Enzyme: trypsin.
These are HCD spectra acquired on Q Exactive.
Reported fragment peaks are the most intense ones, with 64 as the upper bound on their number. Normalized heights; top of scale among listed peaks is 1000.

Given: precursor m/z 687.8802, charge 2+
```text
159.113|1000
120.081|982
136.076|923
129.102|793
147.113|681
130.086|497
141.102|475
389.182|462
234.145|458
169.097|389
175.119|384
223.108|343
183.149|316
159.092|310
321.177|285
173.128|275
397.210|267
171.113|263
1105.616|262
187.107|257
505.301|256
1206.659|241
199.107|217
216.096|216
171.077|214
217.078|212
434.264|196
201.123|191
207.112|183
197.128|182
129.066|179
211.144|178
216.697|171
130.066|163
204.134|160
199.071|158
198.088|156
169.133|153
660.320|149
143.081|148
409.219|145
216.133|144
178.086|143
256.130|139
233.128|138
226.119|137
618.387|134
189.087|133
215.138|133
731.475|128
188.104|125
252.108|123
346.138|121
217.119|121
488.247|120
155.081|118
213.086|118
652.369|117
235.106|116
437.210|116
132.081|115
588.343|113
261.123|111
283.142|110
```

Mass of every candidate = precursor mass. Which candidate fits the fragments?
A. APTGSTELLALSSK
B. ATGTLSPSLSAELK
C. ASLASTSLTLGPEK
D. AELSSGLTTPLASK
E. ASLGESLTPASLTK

A
Matches (b and y ions) = 11 for A, 2 for B, 2 for C, 3 for D and 2 for E.

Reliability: 99%
Fragment assignments:
y1 147.11
y2 234.15
y3 321.18
y4 434.26
y5 505.30
y6 618.39
y7 731.48
y11 1105.62
y12 1206.66
y13 2+ 652.37
b2 169.10
y1-H2O 129.10
y1-NH3 130.09
y2-H2O 216.13
y2-NH3 217.12
a2 141.10
internal-PTG 256.13